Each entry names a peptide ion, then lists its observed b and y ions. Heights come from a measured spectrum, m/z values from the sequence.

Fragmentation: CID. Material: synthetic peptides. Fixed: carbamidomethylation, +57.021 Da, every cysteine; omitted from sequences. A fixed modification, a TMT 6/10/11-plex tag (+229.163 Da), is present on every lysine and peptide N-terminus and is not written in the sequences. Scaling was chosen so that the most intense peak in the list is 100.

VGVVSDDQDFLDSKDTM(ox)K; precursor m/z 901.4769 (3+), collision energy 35
485.328 [25] b3; 584.397 [25] b4; 592.341 [100] y6++; 624.359 [25] y3; 779.931 [50] y9++; 786.456 [50] b6; 958.987 [25] y12++; 982.522 [12] b14++;
1040.036 [62] b15++; 1060.017 [25] y14++; 1109.551 [25] y15++; 1144.568 [62] b9; 1187.596 [38] y17++; 1519.748 [62] b12

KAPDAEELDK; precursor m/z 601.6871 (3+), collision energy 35
294.218 [3] b1++; 329.736 [6] b2++; 376.276 [26] y1; 378.263 [1] b3++; 435.776 [100] b4++; 471.295 [4] b5++; 491.303 [11] y2; 535.816 [18] b6++;
573.298 [1] y8++; 587.428 [3] b1; 604.387 [1] y3; 658.465 [3] b2; 714.393 [24] b9++; 733.429 [7] y4; 862.472 [2] y5; 870.545 [2] b4;
933.509 [28] y6; 941.582 [1] b5; 1145.589 [2] y8

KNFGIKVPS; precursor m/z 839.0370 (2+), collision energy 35
509.826 [1] b5++; 587.428 [5] b1; 659.429 [5] y4; 688.455 [77] b6++; 701.471 [4] b2; 737.989 [100] b7++; 772.513 [3] y5; 786.516 [6] b8++;
829.534 [3] y6; 848.539 [1] b3; 905.561 [3] b4; 976.603 [2] y7; 1018.645 [6] b5; 1090.646 [4] y8

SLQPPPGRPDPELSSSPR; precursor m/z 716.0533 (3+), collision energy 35
317.202 [2] b1; 430.286 [4] b2; 531.817 [11] b8++; 533.268 [2] y5; 558.345 [22] b3; 620.818 [2] y11++; 637.856 [100] b10++; 646.352 [6] y6;
655.398 [1] b4; 697.855 [4] y13++; 746.381 [2] y14++; 750.904 [3] b12++; 794.908 [20] y15++; 807.446 [1] b13++; 850.962 [4] b14++; 858.937 [2] y16++;
872.447 [76] y8; 894.478 [2] b15++; 915.479 [3] y17++; 937.994 [4] b16++; 986.521 [2] b17++; 987.474 [2] y9; 1084.527 [4] y10

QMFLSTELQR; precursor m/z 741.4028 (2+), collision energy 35
303.178 [4] y2; 358.229 [81] b1; 367.196 [1] y6++; 416.262 [61] y3; 489.269 [61] b2; 497.272 [1] y8++; 545.304 [10] y4; 562.792 [2] y9++;
636.338 [100] b3; 646.352 [21] y5; 733.384 [89] y6; 749.422 [54] b4; 836.454 [33] b5; 846.468 [53] y7; 937.501 [19] b6; 993.536 [71] y8;
1066.544 [92] b7; 1124.577 [84] y9; 1179.628 [31] b8; 1307.687 [28] b9